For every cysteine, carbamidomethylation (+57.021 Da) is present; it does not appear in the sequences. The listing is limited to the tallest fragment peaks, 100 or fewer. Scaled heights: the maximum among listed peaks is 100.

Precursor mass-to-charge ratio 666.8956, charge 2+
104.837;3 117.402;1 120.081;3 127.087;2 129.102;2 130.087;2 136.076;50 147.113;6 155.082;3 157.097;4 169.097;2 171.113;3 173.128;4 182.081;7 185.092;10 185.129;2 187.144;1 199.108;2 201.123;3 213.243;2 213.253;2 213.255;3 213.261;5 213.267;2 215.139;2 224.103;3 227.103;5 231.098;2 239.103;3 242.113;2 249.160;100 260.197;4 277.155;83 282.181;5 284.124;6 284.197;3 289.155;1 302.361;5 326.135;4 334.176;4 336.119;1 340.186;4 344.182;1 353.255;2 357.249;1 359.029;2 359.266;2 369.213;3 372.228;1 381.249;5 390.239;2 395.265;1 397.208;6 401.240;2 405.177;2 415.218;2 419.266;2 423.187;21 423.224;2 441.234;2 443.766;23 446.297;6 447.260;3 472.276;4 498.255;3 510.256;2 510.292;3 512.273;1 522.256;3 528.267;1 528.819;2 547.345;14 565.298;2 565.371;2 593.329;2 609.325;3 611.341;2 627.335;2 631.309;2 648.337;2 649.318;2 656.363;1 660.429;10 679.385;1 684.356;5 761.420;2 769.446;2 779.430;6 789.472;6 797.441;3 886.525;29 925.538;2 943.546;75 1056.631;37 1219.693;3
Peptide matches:
1. LYIGPEITSVLK: almost certain, 99%
Mods: none
Calculated mass: 1331.7701 Da
Explained intensity: 75%
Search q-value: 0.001
Protein match: Membrane protein insertase YidC (yidC, Q5ZR81)
Protein positions: 315-326
Organism: Legionella pneumophila
Observed mass: 1331.777 Da
Stretches of unproven order: none
Identified fragments: 127.087 [int GP-CO], 129.102 [y1-H2O], 130.087 [y1-NH3], 136.076 [immonium Y], 147.113 [y1], 155.082 [int GP], 171.113 [int IG], 187.144 [int IT-CO], 199.108 [int PE-CO], 215.139 [int IT], 227.103 [int PE], 249.160 [a2], 260.197 [y2], 277.155 [b2], 284.124 [int GPE], 334.176 [int YIG], 340.186 [int PEI], 344.182 [int EIT], 359.266 [y3], 372.228 [b3-H2O], 390.239 [b3], 397.208 [int IGPE], 401.240 [int ITSV], 419.266 [a4], 441.234 [int PEIT], 443.766 [y8^2+], 446.297 [y4], 447.260 [b4], 472.276 [y9^2+], 528.267 [int PEITS], 528.819 [y10^2+], 547.345 [y5], 627.335 [int PEITSV], 660.429 [y6], 789.472 [y7], 886.525 [y8], 925.538 [y9-H2O], 943.546 [y9], 1056.631 [y10], 1219.693 [y11]

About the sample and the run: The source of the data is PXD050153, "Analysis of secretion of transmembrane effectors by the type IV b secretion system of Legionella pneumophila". Organism(s): Legionella pneumophila. Sucrose gradient membrane fractionation into 12 fractions, optional 8 M urea extraction, SDS-PAGE, in-gel trypsin/chymotrypsin digestion; Easy-nLC 1200 reversed phase 57 or 87 min gradient, Q Exactive HF data-dependent HCD. Enzyme used for proteolysis: trypsin. Fragmentation: HCD.